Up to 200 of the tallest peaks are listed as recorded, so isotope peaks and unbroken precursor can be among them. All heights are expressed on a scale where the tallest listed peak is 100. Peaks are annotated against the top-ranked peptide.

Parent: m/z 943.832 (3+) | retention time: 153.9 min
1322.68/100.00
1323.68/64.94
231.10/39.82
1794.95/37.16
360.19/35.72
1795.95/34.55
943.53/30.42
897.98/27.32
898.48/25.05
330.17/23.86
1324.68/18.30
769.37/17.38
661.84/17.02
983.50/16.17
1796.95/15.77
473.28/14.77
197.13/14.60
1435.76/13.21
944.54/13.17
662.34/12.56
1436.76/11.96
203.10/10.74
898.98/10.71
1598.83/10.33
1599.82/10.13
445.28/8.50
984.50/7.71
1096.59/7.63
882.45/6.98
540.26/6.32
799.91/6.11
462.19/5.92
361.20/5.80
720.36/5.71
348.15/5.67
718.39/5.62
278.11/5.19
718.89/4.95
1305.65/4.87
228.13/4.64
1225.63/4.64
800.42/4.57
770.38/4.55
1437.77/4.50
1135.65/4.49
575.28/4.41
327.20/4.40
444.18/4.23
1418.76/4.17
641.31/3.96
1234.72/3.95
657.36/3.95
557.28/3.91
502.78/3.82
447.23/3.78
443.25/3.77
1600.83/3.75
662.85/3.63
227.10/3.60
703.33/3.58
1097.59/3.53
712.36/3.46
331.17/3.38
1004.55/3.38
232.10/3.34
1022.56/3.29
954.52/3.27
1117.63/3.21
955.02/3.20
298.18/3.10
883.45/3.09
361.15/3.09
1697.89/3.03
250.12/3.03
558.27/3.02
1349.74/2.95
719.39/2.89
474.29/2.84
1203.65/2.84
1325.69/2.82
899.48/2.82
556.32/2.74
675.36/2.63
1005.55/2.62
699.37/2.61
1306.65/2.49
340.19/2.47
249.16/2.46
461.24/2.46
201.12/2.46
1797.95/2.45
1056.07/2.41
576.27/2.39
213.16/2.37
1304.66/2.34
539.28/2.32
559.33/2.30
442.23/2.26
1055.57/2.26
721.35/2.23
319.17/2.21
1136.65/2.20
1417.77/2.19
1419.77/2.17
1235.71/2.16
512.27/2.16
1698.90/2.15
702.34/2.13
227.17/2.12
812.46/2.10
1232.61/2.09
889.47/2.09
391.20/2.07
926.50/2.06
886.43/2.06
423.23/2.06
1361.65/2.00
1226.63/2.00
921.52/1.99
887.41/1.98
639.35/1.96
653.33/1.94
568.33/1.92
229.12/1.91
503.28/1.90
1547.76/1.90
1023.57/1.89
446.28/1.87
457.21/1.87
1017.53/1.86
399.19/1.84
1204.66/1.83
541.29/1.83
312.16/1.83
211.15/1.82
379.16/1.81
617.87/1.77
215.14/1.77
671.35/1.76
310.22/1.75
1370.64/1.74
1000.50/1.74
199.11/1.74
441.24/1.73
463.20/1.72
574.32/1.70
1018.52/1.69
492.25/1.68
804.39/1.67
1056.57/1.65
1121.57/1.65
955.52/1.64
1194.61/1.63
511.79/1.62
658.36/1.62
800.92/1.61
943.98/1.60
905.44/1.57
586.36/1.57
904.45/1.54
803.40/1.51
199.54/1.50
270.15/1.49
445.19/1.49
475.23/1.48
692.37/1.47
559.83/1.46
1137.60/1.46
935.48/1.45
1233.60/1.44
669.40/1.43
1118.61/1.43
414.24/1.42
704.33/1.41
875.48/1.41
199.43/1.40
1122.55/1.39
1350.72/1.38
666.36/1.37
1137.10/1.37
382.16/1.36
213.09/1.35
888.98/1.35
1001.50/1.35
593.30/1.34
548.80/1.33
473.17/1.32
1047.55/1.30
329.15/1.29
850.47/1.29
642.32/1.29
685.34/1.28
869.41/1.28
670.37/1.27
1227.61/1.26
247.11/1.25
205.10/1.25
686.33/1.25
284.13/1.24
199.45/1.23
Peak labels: 1322.68 (y12), 1323.68 (y12 isotope), 231.10 (b2), 1794.95 (y16), 360.19 (PVY internal), 1795.95 (y16 isotope), 897.98 (y16^2+), 898.48 (y16^2+ isotope), 330.17 (b3), 1324.68 (y12 2nd isotope), 769.37 (y7), 661.84 (y12^2+), 983.50 (y9), 1796.95 (y16 2nd isotope), 473.28 (IPVY internal), 197.13 (PV internal), 1435.76 (y13), 662.34 (y12^2+ isotope), 1436.76 (y13 isotope), 203.10 (a2), 898.98 (y16^2+ 2nd isotope), 1598.83 (y14), 1599.82 (y14 isotope), 984.50 (y9 isotope), 1096.59 (y10), 882.45 (y8), 540.26 (b5-NH3), 799.91 (y14^2+), 720.36 (b6), 718.39 (y13^2+), 278.11 (NY internal), 718.89 (y13^2+ isotope), 1305.65 (y12-NH3), 228.13 (LN internal), 1225.63 (y11), 800.42 (y14^2+ isotope), 1437.77 (y13 2nd isotope), 327.20 (VLN internal), 641.31 (y5), 447.23 (y4), 443.25 (b4), 1600.83 (y14 2nd isotope), 662.85 (y12^2+ 2nd isotope), 227.10 (PE internal), 703.33 (b6-NH3), 1097.59 (y10 isotope), 712.36 (y6), 331.17 (b3 isotope), 232.10 (b2 isotope), 954.52 (y17^2+), 955.02 (y17^2+ isotope), 883.45 (y8 isotope), 1697.89 (y15), 250.12 (NY-CO internal), 719.39 (y13^2+ 2nd isotope), 1325.69 (y12 3rd isotope), 899.48 (y16^2+ 3rd isotope), 699.37 (PVYLPE internal), 1306.65 (y12-NH3 isotope), 340.19 (LPE internal), 201.12 (EV-CO internal), 1797.95 (y16 3rd isotope), 1056.07 (y19^2+ isotope), 213.16 (VL internal), 1304.66 (y12-H2O), 539.28 (b5-H2O), 1055.57 (y19^2+), 721.35 (b6 isotope), 319.17 (y3), 1698.90 (y15 isotope), 702.34 (b6-H2O), 889.47 (y16-NH3^2+), 391.20 (LNY internal), 1226.63 (y11 isotope), 653.33 (y12-NH3^2+), 229.12 (EV internal), 1017.53 (b9-H2O), 312.16 (b3-H2O), 215.14 (TI internal), 199.11 (PE-CO internal), 1018.52 (b9-H2O isotope), 492.25 (y9^2+), 804.39 (b7-NH3), 1056.57 (y19^2+ 2nd isotope), 955.52 (y17^2+ 2nd isotope), 800.92 (y14^2+ 2nd isotope), 803.40 (b7-H2O), 1137.60 (y20^2+ isotope), 704.33 (b6-NH3 isotope), 1137.10 (y20^2+), 213.09 (b2-H2O), 888.98 (y16-H2O^2+), 548.80 (y10^2+)
Matches:
1) TEVLNYTTIPVYLPEITIGAH(+57.02)QGSR (90%)
Bond coverage: 20 of 24
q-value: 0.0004
Taxon: Mus musculus

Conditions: The biological material was derived from Mus musculus. Sample conditions: genotype: wild type. The peptides come from proteins digested with trypsin. The instrument in this experiment was Q Exactive Plus; ions were fragmented by HCD.